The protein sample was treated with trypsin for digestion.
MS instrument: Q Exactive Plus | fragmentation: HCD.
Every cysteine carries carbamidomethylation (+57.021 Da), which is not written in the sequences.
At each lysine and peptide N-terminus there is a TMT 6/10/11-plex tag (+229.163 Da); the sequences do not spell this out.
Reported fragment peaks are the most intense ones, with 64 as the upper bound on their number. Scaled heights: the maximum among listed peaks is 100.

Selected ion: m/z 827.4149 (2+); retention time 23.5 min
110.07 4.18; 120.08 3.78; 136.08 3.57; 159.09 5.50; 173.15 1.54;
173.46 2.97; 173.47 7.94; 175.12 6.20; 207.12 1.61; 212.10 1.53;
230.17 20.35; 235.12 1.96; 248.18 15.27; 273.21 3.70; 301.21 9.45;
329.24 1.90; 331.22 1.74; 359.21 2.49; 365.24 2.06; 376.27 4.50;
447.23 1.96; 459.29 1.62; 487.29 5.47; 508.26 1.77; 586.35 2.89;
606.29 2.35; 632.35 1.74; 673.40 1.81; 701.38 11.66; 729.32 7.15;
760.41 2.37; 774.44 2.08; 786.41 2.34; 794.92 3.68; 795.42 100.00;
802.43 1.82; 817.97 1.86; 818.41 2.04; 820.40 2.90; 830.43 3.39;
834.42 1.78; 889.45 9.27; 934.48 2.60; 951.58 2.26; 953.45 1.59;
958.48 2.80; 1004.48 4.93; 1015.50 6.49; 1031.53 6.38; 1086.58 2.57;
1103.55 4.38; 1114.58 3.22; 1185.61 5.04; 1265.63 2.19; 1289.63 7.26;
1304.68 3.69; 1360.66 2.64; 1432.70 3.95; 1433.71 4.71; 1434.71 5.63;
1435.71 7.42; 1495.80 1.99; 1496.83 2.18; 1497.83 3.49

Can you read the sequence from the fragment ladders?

The uncharged mass of the precursor at m/z 827.4149 (2+) is 1652.815 Da.

The b series goes from the N-terminus, and its starting value is a proton (1.007):
b1 301.21: +300.20 = A with the terminal +229.16
b2 487.29: +186.08 = W
b3 586.35: +99.06 = V
b4 701.38: +115.03 = D
b5 830.43: +129.05 = E
b6 958.48: +128.05 = Q
b7 1015.50: +57.02 = G
b8 1114.58: +99.08 = V
b9 1185.61: +71.03 = A
From the last b ion up to MH+ less water: 450.20 = a gap of unknown composition

These steps get as far as AWVDEQGVA[450.20], leaving the gaps open.

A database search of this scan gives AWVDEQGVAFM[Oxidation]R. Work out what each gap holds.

Gap 450.20 -> FM[Oxidation]R (450.205)
Whole peptide: calculated 1652.818 Da, measured 1652.815.

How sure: 99%
Annotated peaks:
- 795.42: precursor-CH4SO 2+
- 230.17: cleaved tag
- 701.38: b4
- 301.21: b1
- 889.45: y8-CH4SO
- 1289.63: y11-CH4SO
- 1015.50: b7
- 175.12: y1
- 159.09: imm(W)
- 487.29: b2
- 1185.61: b9
- 1004.48: y9-CH4SO
- 1103.55: y10-CH4SO
- 120.08: imm(F)
- 273.21: a1
- 830.43: b5
- 1114.58: b8
- 586.35: b3
- 958.48: b6
- 1086.58: a8
- 760.41: y7-CH4SO
- 818.41: precursor-H2O 2+
- 802.43: a5
- 632.35: y6-CH4SO
- 459.29: a2
- 953.45: y8